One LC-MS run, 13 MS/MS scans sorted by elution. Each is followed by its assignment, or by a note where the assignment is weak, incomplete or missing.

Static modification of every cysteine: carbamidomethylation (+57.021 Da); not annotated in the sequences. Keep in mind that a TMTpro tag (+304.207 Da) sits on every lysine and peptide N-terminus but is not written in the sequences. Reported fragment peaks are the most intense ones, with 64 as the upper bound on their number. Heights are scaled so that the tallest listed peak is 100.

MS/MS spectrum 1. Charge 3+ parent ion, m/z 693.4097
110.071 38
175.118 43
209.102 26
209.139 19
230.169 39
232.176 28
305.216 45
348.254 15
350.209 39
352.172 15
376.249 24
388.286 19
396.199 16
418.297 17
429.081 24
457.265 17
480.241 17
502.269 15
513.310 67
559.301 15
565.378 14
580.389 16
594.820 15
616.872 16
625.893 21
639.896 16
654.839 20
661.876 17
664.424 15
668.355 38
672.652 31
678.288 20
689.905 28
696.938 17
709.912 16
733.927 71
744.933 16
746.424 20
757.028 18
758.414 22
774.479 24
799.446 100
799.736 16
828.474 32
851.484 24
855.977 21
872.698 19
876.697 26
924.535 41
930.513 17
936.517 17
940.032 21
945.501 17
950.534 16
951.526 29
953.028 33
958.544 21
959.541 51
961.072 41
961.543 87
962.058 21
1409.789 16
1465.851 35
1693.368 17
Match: AHVSFKPTVAQQR picked at isotope +1
Confidence in the match: near certain
Close rivals: n/a
Modifications: only the fixed ones | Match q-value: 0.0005 | Measured neutral mass: 2077.207 Da (M+1 peak) | Order taken from the database: F5-K6, P7-V9, A10-Q12
Fragment matches:
  799.45 y7
  513.31 b2
  305.22 intact tag
  175.12 y1
  350.21 b4^2
  110.07 imm H
  1465.85 y10
  828.47 b5-18
  689.91 y9^2
  376.25 b1
  851.48 y12^2
  639.90 b6^2
  502.27 y4
  348.25 a1

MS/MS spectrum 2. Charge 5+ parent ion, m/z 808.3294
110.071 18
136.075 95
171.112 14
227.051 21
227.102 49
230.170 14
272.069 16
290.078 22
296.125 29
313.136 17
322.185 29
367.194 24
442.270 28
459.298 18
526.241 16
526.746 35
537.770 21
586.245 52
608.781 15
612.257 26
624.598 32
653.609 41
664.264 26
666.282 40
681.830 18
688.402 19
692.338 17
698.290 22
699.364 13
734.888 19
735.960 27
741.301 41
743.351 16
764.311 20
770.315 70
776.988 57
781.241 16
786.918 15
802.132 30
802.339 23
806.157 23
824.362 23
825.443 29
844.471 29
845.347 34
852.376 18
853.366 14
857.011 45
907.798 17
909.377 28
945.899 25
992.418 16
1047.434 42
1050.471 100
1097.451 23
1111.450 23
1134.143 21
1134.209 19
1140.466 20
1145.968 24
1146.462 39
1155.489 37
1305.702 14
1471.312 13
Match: HFVCDHDRDCADGSDESPECEYPTCGPSEFR picked at isotope +2
Confidence in the match: likely
Close rivals: n/a
Measured neutral mass: 4036.611 Da (M+2 peak)
Fragment matches:
  1050.47 y9
  136.08 imm Y
  1146.46 b17-17^2 isotope
  845.35 b19^3
  322.19 y2
  442.27 b1
  1145.97 b17-17^2
  802.34 b18^3
  688.40 b3
  852.38 y7
  110.07 imm H
  692.34 y6

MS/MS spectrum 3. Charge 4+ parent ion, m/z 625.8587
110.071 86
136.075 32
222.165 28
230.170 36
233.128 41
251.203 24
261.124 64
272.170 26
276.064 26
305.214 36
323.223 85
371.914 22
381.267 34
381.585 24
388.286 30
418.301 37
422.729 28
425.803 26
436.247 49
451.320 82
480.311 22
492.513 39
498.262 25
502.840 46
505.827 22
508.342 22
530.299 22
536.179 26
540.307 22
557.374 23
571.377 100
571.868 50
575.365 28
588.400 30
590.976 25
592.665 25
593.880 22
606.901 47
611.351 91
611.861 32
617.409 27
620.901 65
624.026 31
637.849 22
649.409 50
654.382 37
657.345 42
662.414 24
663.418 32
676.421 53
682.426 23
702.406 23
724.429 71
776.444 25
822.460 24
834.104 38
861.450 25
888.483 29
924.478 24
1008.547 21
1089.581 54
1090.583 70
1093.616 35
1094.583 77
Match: LKPGHVPYCDLCK picked at isotope +1
Confidence in the match: very likely
Close rivals: n/a
Modifications: only the fixed ones | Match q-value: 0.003 | Measured neutral mass: 2499.406 Da (M+1 peak) | Order taken from the database: P3-G4, P7-D10
Fragment matches:
  571.38 b5^2
  611.35 y2
  110.07 imm H
  451.32 y1
  724.43 y3
  620.90 b6^2
  502.84 b4^2
  418.30 b1
  305.21 intact tag
  136.08 imm Y
  888.48 b10^2
  425.80 b2^2
  536.18 PYCD internal
  592.67 b10^3
  822.46 b9-17^2

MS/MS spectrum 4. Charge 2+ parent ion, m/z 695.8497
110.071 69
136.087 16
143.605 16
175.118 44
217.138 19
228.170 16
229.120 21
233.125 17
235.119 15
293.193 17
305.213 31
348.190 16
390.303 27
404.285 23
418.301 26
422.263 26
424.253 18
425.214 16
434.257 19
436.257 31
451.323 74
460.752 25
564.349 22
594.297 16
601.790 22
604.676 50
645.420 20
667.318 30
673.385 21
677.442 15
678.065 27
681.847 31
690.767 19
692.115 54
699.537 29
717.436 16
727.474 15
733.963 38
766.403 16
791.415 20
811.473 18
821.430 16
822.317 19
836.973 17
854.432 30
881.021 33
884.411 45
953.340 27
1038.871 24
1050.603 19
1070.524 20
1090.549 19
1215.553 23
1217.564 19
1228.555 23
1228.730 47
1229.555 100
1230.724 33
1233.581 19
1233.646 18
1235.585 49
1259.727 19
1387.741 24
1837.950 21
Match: MACCLLYR
Confidence in the match: likely
Close rivals: n/a
Measured neutral mass: 1389.685 Da
Fragment matches:
  884.41 y6
  175.12 y1
  305.21 intact tag
  436.26 b1
  667.32 b3
  564.35 y4

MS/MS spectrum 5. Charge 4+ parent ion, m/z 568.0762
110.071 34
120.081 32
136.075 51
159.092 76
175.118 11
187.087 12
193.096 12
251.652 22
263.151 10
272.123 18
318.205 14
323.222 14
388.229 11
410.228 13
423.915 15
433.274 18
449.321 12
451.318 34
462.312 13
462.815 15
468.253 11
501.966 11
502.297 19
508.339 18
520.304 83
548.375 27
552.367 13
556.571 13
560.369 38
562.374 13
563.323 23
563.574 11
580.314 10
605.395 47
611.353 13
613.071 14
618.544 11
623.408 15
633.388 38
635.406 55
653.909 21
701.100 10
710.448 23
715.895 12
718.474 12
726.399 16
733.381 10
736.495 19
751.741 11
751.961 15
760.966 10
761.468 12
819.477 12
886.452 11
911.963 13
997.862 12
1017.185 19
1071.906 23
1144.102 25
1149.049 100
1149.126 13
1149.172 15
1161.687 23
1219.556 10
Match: QSIWTSTISSHLATK picked at isotope +1
Confidence in the match: near certain
Close rivals: n/a
Modifications: only the fixed ones | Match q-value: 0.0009 | Measured neutral mass: 2268.276 Da (M+1 peak) | Order taken from the database: T5-H11
Fragment matches:
  520.30 b2
  159.09 imm W
  605.40 a3
  633.39 b3
  451.32 y1
  110.07 imm H
  563.32 precursor-18^4
  736.50 y4
  502.30 b2-18
  433.27 b1
  623.41 y3
  552.37 y2
  718.47 y4-18
  819.48 b4
  563.57 precursor-17^4

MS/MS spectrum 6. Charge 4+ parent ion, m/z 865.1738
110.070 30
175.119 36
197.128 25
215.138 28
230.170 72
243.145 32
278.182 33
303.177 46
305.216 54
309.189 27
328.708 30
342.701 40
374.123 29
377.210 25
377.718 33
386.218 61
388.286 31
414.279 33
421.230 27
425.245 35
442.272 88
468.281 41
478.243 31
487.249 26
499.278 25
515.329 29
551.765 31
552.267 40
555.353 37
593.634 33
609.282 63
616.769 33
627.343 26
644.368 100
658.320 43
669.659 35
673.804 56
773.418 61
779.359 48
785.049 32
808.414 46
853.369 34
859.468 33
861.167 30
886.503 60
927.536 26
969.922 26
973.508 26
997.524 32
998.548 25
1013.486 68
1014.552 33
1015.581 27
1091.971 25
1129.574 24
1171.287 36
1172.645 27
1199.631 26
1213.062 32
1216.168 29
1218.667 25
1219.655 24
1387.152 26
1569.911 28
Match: HLESSDEDEKMDEESAQIEEVLQR picked at isotope +3
Confidence in the match: near certain
Close rivals: n/a
Modifications: only the fixed ones | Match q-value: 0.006 | Measured neutral mass: 3456.666 Da (M+3 peak) | Order taken from the database: S5-D6, M11-E14, S15-A16, V21-L22
Fragment matches:
  644.37 y5
  442.27 b1
  609.28 b8^2
  773.42 y6
  386.22 b4^2
  886.50 y7
  673.80 b9^2
  305.22 intact tag
  808.41 DEKM internal
  303.18 y2
  552.27 b7^2 isotope
  342.70 b3^2
  555.35 b2
  175.12 y1
  414.28 a1
  593.63 b10^3
  1014.55 y8
  278.18 b2^2
  997.52 y8-17
  785.05 y17^3
  478.24 b6-18^2
  551.77 b7^2
  110.07 imm H
  515.33 y4
  1172.65 y10
  627.34 y5-17
  973.51 b6
  487.25 b6^2
  377.21 b4-18^2
  499.28 y8-17^2

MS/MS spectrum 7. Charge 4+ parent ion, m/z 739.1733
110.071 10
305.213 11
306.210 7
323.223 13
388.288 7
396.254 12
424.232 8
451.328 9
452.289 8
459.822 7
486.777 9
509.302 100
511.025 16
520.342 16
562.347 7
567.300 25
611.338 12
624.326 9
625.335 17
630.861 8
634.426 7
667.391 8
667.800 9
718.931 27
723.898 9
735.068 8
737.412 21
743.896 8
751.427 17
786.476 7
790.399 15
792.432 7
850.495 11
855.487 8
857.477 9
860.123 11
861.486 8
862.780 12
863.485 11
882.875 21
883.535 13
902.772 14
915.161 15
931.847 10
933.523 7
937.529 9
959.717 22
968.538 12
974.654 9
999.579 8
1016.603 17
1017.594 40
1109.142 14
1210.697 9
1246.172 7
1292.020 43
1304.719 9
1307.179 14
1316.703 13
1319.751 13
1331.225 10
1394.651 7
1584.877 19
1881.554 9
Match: FGDLISKPPAWDPEKPSR picked at isotope +1
Confidence in the match: near certain
Close rivals: n/a
Modifications: only the fixed ones | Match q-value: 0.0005 | Measured neutral mass: 2952.664 Da (M+1 peak) | Order taken from the database: F1-G2, P9-D12, P13-E14, K15-R18
Fragment matches:
  509.30 b2
  1017.59 y6
  737.41 b4
  625.34 b3 isotope
  968.54 b12^2
  396.25 y4^2
  850.50 b5
  305.21 intact tag
  624.33 b3
  937.53 b6
  999.58 y6-18
  743.90 y10^2
  792.43 y11^2

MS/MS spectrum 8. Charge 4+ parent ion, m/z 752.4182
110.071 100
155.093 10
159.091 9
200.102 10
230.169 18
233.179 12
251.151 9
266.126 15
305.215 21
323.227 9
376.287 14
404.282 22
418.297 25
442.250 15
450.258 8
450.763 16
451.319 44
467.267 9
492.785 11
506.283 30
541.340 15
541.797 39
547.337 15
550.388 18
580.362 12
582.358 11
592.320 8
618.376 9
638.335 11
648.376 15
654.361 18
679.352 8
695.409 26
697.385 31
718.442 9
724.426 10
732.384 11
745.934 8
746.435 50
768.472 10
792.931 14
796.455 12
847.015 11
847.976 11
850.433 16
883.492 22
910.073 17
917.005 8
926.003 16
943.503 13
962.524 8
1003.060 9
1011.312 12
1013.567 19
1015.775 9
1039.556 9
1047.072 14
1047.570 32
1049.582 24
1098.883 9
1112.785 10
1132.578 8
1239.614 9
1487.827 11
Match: LEAQHQALVTLWHQLHVDMK picked at isotope +1
Confidence in the match: very likely
Close rivals: n/a
Modifications: only the fixed ones | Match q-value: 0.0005 | Measured neutral mass: 3005.644 Da (M+1 peak) | Order taken from the database: L8-W12, H13-H16
Fragment matches:
  110.07 imm H
  746.44 b4
  451.32 y1
  541.80 b7^2
  697.39 y3
  506.28 b6^2
  418.30 b1
  883.49 b5
  305.22 intact tag
  547.34 b2
  442.25 b5^2
  266.13 QH internal
  796.46 y4
  582.36 y2
  847.98 b12^2
  200.10 AQ internal
  251.15 LH internal
  718.44 a4
  159.09 imm W
  618.38 b3
  745.93 b11-18^2

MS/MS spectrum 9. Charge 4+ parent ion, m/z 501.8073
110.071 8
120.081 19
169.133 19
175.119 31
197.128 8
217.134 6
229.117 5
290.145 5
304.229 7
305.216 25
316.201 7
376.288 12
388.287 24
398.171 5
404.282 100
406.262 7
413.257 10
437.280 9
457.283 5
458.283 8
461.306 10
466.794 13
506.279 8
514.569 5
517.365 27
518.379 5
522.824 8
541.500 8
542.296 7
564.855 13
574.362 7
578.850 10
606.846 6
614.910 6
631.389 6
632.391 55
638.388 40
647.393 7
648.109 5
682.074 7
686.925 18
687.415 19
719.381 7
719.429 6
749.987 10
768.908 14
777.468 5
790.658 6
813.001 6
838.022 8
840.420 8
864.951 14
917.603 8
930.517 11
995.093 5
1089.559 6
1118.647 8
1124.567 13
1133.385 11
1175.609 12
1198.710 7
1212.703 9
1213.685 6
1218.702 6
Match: VLDPFT[Dehydrated]IKPLDR
Confidence in the match: very likely
Close rivals: n/a
Modifications: dehydration on T6 | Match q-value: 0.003 | Measured neutral mass: 2003.200 Da | Order taken from the database: T6-I7, K8-L10
Fragment matches:
  404.28 b1
  632.39 b3
  638.39 y8^2
  175.12 y1
  517.37 b2
  169.13 T[Dehydrated]I-28 internal
  120.08 imm F
  466.79 y5^2
  564.86 y7^2
  376.29 a1
  197.13 T[Dehydrated]I internal
  458.28 y9^3
  229.12 LD internal
  290.15 y2

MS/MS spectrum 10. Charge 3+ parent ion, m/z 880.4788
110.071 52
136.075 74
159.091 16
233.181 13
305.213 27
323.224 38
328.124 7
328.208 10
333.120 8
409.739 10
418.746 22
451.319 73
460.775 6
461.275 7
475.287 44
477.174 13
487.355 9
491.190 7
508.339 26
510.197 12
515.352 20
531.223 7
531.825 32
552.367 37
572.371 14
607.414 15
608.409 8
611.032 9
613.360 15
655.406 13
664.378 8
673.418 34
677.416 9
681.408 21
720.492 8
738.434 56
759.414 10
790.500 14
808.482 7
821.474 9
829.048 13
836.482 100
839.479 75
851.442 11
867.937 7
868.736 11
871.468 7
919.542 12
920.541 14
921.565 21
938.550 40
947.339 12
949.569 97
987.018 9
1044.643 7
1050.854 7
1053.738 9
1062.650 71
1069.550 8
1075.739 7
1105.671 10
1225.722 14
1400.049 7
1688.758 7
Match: PLGTYILYGSSNMVTGETK
Confidence in the match: near certain
Close rivals: n/a
Modifications: only the fixed ones | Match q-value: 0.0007 | Measured neutral mass: 2638.415 Da | Order taken from the database: P1-L2, G9-M13
Fragment matches:
  836.48 b5
  949.57 b6
  839.48 y5
  136.08 imm Y
  451.32 y1
  1062.65 b7
  738.43 y4
  938.55 y6
  552.37 y2
  673.42 b4
  305.21 intact tag
  681.41 y3
  515.35 b2
  1225.72 b8
  572.37 b3
  920.54 y6-18
  655.41 b4-18
  821.47 y5-18
  487.36 a2
  333.12 SNM internal
  664.38 y3-17
  461.28 y6-18^2 isotope
  1044.64 b7-18
  460.78 y6-18^2

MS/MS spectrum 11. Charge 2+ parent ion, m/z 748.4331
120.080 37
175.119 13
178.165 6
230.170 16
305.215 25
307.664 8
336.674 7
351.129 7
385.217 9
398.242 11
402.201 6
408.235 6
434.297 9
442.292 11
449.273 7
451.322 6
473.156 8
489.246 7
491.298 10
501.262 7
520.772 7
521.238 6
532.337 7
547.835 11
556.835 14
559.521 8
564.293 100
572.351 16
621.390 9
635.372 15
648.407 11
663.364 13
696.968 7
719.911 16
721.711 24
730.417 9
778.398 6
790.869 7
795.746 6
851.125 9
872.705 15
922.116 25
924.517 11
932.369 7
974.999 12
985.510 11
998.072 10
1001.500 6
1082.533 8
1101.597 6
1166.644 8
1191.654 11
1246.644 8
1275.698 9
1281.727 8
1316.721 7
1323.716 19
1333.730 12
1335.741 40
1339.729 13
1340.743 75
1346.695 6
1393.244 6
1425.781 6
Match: VMLFEVANLR
Confidence in the match: toss-up
Close rivals: n/a
Measured neutral mass: 1494.852 Da
Fragment matches:
  120.08 imm F
  305.22 intact tag
  572.35 y5
  175.12 y1
  1191.65 b8-17
  924.52 b5
  648.41 b3
  385.22 y3-17

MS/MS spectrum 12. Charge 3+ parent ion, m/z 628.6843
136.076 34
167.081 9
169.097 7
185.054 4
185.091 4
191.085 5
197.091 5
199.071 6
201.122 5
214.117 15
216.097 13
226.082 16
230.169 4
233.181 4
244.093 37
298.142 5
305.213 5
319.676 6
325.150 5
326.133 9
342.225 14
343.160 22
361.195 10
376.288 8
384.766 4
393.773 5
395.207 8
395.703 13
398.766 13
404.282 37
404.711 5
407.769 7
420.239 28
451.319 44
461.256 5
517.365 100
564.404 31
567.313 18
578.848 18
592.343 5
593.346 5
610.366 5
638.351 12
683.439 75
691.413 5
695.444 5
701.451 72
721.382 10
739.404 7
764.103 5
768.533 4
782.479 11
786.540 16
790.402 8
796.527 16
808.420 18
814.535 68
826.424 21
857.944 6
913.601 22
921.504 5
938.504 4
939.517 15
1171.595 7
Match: N[Deamidated]FATSLYSMIK
Confidence in the match: near certain
Close rivals: n/a
Modifications: deamidation on N1 | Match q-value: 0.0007 | Measured neutral mass: 1883.031 Da | Order taken from the database: none
Fragment matches:
  451.32 y1
  136.08 imm Y
  564.40 y2
  420.24 b1
  826.42 b5
  567.31 b2
  808.42 b5-18
  939.52 b6
  638.35 b3
  782.48 y4
  721.38 b4-18
  1171.60 b8-18
  739.40 b4
  305.21 intact tag
  695.44 y3
  921.50 b6-18

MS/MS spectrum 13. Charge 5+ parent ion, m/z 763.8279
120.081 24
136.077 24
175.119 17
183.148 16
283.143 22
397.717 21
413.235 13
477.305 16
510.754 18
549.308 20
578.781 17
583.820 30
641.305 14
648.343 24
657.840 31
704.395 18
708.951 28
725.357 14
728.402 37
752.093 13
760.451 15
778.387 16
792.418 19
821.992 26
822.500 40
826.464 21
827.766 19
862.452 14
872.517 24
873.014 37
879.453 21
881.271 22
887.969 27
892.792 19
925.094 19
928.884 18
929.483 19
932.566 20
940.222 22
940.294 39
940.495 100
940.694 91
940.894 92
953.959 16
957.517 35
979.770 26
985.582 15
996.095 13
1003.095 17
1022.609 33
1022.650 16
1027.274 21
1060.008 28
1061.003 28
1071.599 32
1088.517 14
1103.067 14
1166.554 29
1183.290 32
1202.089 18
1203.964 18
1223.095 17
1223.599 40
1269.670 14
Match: ATWESNYFGVPLTTVVTPEKPIPIFIER picked at isotope +2
Confidence in the match: likely
Close rivals: n/a
Measured neutral mass: 3814.103 Da (M+2 peak)
Fragment matches:
  940.89 y22^3
  822.50 y11^2 isotope
  873.01 y12^2 isotope
  708.95 y9^2
  821.99 y11^2
  872.52 y12^2
  120.08 imm F
  136.08 imm Y
  879.45 b5
  792.42 b4
  175.12 y1
  477.31 b2

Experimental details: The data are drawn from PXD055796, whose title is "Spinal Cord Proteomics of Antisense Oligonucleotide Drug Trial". The sample is from Homo sapiens. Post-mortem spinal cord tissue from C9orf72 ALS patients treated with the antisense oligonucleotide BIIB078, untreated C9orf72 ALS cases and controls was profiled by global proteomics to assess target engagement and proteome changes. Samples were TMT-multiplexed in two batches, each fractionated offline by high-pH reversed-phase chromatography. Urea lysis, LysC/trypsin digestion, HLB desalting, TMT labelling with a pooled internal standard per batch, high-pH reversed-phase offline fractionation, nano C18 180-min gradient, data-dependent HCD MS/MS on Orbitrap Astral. Conditions of this sample: run type: fraction series; material: spinal cord tissue; extract: high-pH reversed-phase peptide fraction; fraction: 28. Enzymatic digestion was performed using trypsin. The instrument was Orbitrap Astral, and the fragmentation method was HCD.